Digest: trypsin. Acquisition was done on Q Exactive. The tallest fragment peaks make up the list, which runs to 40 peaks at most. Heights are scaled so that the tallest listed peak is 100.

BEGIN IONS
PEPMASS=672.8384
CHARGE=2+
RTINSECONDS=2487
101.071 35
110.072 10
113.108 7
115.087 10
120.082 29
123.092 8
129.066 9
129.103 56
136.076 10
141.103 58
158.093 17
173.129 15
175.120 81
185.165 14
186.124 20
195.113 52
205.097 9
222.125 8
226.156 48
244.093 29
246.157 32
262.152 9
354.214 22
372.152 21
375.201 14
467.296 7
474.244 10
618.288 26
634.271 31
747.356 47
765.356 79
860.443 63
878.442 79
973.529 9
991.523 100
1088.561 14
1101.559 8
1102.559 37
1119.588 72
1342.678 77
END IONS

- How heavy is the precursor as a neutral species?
  Evaluating 2 × (m/z − 1.00728) gives 1343.662 Da.

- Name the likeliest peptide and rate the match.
  1. GAQDIIIC[Carbamidomethyl]GAGGGR - 0.99

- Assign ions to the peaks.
  y1 = 175.120, y9 = 860.443, y8 = 747.356, a2 = 101.071, y7 = 634.271, b4 = 372.152, y1-NH3 = 158.093, y11 = 1088.561, y6 = 474.244, b2 = 129.066, y10 = 973.529

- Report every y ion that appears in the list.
  y1, y6, y7, y8, y9, y10 and y11.

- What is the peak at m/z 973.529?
  The ion observed at m/z 973.529 is y10. It represents the last 10 residues (IIICGAGGGR), charge 1+.